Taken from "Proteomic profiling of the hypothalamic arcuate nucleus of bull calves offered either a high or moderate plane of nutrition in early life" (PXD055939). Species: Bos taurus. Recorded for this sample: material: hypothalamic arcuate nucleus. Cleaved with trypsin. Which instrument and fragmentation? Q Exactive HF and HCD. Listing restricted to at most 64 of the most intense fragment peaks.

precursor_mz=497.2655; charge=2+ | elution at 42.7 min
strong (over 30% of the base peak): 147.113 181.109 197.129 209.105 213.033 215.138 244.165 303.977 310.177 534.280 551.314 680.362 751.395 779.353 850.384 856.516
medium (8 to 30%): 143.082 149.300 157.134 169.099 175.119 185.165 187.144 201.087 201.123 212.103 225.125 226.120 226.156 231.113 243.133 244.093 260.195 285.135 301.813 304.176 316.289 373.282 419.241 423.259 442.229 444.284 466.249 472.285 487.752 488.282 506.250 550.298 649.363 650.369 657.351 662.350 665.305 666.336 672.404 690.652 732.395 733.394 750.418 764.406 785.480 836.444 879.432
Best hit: ELAEQLYK (99%)
Calculated mass: 992.5179 Da | Mass error: -1.4 ppm | Share of listed intensity explained: 30% | Cleavages seen: 6 of 7 | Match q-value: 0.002 | Protein match: SET binding factor 1 (SBF1, A0A3Q1M4Y7) | Residues: 469-476 | Taxon: Bos taurus | Neutral mass: 992.516 Da | Order taken from the database: E1-L2
Assignments: 147.113 = y1 | 215.138 = a2 | 225.125 = b2-H2O | 243.133 = b2 | 310.177 = y2 | 423.259 = y3 | 442.229 = int LAEQ | 551.314 = y4 | 662.350 = y5-H2O | 666.336 = b6-H2O | 680.362 = y5 | 733.394 = y6-H2O | 751.395 = y6
Probable co-eluting peptide: HALLDVTPK (2+, m/z 497.29): 209.105 = b2 | 244.165 = y2 | 444.284 = y4 | 550.298 = b5 | 649.363 = b6 | 750.418 = b7 | 785.480 = y7 | 856.516 = y8